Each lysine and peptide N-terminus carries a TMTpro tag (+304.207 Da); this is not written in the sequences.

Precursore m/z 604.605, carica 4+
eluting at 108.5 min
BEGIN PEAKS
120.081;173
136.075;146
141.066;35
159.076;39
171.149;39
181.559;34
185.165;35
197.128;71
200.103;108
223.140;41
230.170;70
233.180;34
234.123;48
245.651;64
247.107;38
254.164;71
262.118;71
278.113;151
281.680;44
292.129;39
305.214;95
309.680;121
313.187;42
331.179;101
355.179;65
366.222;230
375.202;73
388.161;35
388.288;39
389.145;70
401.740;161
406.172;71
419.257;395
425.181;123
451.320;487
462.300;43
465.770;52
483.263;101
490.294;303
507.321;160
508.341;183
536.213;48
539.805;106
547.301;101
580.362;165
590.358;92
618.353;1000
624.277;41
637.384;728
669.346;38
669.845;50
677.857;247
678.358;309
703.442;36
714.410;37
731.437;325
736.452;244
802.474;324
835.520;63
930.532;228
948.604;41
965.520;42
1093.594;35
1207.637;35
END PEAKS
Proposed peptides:
1. NAQLAQYNFILVVGEK (99%)
PTMs: only the fixed ones | Formula: C99[13C]14H181N23[15N]4O30 | Share of listed intensity explained: 67% | Cleavages seen: 14 of 15 | Observed mass: 2414.391 Da
Interpreted peaks: 451.320 -> y1+ +K, 580.362 -> y2+ +E, 637.384 -> y3+ +G, 736.452 -> y4+ +V, 835.520 -> y5+ +V, 948.604 -> y6+ +L, 419.257 -> b1+ +N, 490.294 -> b2+ +A, 618.353 -> b3+ +Q, 731.437 -> b4+ +L, 802.474 -> b5+ +A, 930.532 -> b6+ +Q, 1093.594 -> b7+ +Y, 1207.637 -> b8+ +N, 281.680 -> y2-H2O++, 714.410 -> b4-NH3+, 462.300 -> a2+, 590.358 -> a3+, 703.442 -> a4+, 200.103 -> int. AQ, 234.123 -> int. NF-CO, 262.118 -> int. NF, 278.113 -> int. YN, 292.129 -> int. QY, 313.187 -> int. AQL, 375.202 -> int. NFI, 406.172 -> int. QYN, 425.181 -> int. YNF, 120.081 -> imm(F), 136.075 -> imm(Y), 305.214 -> whole tag

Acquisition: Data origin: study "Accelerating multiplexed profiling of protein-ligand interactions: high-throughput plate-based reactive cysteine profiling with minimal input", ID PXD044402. The sample analysed here came from Homo sapiens. The sample: strain: HEK293T; material: cell lysate; extract: DBIA-labelled cysteine peptides, streptavidin enrichment. The protease used was trypsin. For these measurements the instrument was Orbitrap Eclipse and fragmentation was done by HCD.